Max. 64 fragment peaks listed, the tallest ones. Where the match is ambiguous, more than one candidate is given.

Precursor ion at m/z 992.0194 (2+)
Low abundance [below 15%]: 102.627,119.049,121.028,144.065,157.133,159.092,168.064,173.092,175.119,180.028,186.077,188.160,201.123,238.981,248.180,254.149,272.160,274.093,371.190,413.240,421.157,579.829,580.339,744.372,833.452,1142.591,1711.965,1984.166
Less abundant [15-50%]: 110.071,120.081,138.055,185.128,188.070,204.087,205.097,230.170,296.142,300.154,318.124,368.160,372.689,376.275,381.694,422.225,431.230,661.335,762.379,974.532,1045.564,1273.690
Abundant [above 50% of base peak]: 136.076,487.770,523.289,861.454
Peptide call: [+229.1629]-STQDTVIALDALSAYW
Certainty: 99%
Modified residues: a TMT 6/10/11-plex tag on the N-terminus; Molecular formula: C87[13C]4H140N19[15N]O29; Calculated monoisotopic mass: 1982.0200 Da; Precursor mass error: +2.2 ppm; Backbone bonds with an ion: 8 of 15; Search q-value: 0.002; Measured neutral mass: 1982.024 Da; Residues the ladder does not order: S1-D4, L9-D10, A11-A14
Matched peaks: 136.076 -> imm. Y | 159.092 -> imm. W | 205.097 -> y1 | 230.170 -> whole tag | 254.149 -> int. ALS-H2O | 272.160 -> int. ALS | 300.154 -> int. ALD | 368.160 -> y2 | 371.190 -> int. ALDA | 413.240 -> int. IALD | 661.335 -> b4 | 744.372 -> b5-H2O | 762.379 -> b5 | 833.452 -> a6 | 861.454 -> b6 | 974.532 -> b7 | 1045.564 -> b8 | 1273.690 -> b10

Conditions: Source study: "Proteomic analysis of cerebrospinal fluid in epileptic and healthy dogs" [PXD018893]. Derived from Canis lupus familiaris. Experimental condition: material: cerebrospinal fluid. The sample was digested using trypsin. Recorded on Q Exactive Plus.